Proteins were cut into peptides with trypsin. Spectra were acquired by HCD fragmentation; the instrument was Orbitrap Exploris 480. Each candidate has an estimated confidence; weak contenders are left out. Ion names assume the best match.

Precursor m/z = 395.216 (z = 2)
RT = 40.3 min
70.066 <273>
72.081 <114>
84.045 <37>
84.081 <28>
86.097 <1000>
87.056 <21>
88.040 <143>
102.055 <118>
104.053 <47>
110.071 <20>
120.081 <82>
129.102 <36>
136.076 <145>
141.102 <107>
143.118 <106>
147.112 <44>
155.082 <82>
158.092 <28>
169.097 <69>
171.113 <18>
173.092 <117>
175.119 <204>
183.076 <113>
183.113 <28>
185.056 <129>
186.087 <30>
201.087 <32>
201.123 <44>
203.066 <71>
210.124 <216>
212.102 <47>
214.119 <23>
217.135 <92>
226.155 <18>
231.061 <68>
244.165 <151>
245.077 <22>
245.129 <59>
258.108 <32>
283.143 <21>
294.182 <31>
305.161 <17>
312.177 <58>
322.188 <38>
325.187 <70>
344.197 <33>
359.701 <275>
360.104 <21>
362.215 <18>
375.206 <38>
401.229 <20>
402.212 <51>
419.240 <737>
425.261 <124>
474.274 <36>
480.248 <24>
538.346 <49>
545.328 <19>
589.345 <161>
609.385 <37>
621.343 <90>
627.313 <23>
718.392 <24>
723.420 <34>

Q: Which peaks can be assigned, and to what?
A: y1 +R 175.119, y2 +F 322.188, y3 +P 419.240, y5 +GL 589.345, b2 +EA 201.087, b3 +G 258.108, y1-NH3 158.092, y2-NH3 305.161, y3-H2O 401.229, y3-NH3 402.212, b2-H2O 183.076, a1 102.055, a2 173.092, int. GL-CO 143.118, int. GL 171.113, int. PF-CO 217.135, int. PF 245.129, immonium P 70.066, immonium E-H2O 84.045, immonium L/I 86.097, immonium F 120.081

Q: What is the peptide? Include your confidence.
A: EAGLPFR (0.99)
Probable co-eluting peptide: DDEVNAILHR [z=3] - b2 231.061, y2 312.177, b3 360.104, y3 425.261, y4 538.346, y5 609.385, y6 723.420